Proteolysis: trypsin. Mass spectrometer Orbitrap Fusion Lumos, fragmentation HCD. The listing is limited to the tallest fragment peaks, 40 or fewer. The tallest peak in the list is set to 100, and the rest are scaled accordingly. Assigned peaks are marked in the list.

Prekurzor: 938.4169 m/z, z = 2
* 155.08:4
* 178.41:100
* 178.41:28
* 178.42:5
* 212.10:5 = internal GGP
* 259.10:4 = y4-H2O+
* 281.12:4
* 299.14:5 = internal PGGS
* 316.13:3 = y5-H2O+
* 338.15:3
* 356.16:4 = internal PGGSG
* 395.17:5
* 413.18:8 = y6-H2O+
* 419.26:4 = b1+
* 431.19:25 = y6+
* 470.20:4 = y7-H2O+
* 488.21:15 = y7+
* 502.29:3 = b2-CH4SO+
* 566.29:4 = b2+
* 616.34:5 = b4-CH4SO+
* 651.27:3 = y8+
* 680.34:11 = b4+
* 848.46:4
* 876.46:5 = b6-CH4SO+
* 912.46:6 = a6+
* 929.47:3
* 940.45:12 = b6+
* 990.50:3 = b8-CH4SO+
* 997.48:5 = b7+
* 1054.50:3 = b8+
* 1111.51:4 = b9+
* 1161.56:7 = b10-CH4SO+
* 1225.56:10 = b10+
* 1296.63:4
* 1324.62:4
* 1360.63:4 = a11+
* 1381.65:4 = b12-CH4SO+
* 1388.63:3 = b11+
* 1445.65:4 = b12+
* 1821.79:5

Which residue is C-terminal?
Residue: glycine (G).

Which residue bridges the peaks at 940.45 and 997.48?
The gap equals 57.03 and corresponds to glycine (G), which has a residue mass of 57.02.

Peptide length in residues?
Length: 18 residues.

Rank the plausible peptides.
[TMTpro]-NM[Oxidation]GGPYGGGNYGPGGSGG
Probability: 99%
Other possibilities: n/a

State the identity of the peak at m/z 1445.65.
Assignment for m/z 1445.65: b12+, i.e. the first 12 residues (NMGGPYGGGNYG), charge 1+.

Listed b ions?
b1, b2, b4, b6, b7, b8, b9, b10, b11 and b12.

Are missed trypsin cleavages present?
None.

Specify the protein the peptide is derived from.
Heterogeneous nuclear ribonucleoproteins A2/B1 (HNRNPA2B1, P22626), residues 326 to 343.